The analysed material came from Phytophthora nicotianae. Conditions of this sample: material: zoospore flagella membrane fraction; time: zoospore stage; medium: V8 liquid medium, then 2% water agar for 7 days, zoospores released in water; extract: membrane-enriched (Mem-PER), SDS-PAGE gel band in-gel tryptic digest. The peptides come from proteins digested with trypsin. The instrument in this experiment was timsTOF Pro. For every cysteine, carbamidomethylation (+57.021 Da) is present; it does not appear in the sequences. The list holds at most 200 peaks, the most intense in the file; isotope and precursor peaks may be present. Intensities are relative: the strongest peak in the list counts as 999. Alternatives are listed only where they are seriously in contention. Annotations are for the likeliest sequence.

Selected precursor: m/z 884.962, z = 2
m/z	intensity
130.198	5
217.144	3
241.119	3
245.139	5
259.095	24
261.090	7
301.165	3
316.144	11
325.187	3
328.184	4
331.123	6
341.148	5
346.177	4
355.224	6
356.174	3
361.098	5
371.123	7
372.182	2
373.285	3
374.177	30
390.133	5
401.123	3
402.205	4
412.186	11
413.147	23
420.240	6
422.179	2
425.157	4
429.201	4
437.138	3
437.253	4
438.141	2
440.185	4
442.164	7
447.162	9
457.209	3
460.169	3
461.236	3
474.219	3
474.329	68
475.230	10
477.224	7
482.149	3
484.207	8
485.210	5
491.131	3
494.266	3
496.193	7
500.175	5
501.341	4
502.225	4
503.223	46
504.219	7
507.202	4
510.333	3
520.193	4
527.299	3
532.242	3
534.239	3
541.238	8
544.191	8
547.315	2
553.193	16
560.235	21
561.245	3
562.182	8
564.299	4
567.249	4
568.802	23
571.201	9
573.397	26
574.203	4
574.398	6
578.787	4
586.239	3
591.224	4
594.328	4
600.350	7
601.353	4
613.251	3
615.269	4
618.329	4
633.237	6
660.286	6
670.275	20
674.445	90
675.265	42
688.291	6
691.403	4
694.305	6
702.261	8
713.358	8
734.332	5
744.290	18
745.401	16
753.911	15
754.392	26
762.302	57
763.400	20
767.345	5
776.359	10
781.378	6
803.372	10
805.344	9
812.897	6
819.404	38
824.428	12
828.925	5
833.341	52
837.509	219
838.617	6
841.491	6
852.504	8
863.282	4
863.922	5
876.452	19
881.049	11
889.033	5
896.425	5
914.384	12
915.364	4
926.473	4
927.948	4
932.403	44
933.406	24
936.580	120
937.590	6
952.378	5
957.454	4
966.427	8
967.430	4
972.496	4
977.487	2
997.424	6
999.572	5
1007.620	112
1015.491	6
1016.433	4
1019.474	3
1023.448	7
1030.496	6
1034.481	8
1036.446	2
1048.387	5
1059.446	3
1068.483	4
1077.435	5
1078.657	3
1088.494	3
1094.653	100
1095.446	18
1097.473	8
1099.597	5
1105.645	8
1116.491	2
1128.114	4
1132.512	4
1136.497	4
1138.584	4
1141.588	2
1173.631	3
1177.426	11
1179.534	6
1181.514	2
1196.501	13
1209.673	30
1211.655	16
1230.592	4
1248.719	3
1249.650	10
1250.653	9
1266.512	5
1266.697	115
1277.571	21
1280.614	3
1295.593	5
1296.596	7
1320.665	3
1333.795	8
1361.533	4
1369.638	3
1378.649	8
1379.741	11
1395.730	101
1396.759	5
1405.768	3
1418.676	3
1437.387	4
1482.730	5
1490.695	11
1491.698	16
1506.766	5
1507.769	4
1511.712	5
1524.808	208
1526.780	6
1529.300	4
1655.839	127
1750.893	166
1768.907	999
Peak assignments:
mz,ion
259.10,internal EE
261.09,internal ME
331.12,internal GDSA
346.18,a3
373.29,y3
374.18,b3
390.13,internal MEE
474.33,y4
503.22,b4
532.24,a5
560.24,b5
573.40,y5
574.40,y5 isotope
674.45,y6
675.27,b6
744.29,b7-H2O
754.39,y14-NH3++
762.30,b7
805.34,a8
819.40,y15-H2O++
833.34,b8
837.51,y7
876.45,parent-NH3++
914.38,b9-H2O
932.40,b9
933.41,b9 isotope
936.58,y8
937.59,y8 isotope
1007.62,y9
1094.65,y10
1095.45,b10
1196.50,b11
1209.67,y11
1249.65,y12-NH3
1250.65,y12-NH3 isotope
1266.70,y12
1277.57,b12-H2O
1295.59,b12
1296.60,b12 isotope
1395.73,y13
1491.70,b14-H2O
1506.77,y14-H2O
1507.77,y14-H2O isotope
1524.81,y14
1655.84,y15
1768.91,parent
Peptide call: LMEEGDSAVYTVTLLK
Conf.: 99%
Modified residues: none; Measured neutral mass: 1767.909 Da